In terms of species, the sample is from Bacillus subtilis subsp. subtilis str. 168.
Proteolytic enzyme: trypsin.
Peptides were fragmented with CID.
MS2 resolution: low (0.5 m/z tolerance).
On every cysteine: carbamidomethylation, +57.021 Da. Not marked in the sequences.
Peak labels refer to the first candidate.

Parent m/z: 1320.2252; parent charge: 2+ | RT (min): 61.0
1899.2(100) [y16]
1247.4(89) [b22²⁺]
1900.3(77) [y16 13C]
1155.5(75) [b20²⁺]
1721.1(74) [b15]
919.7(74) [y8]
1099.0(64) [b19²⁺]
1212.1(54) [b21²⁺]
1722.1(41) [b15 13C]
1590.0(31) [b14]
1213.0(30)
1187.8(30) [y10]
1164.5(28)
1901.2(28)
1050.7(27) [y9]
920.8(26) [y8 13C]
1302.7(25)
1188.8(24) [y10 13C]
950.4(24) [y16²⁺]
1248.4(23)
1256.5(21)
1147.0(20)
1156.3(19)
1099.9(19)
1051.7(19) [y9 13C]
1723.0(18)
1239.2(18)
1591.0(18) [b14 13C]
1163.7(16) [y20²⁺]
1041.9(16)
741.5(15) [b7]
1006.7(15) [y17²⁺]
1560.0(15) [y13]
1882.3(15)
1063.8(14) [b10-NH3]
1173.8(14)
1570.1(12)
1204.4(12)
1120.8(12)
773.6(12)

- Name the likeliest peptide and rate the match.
  LAESLNLPLEQIMHMPQHILLAK (0.99)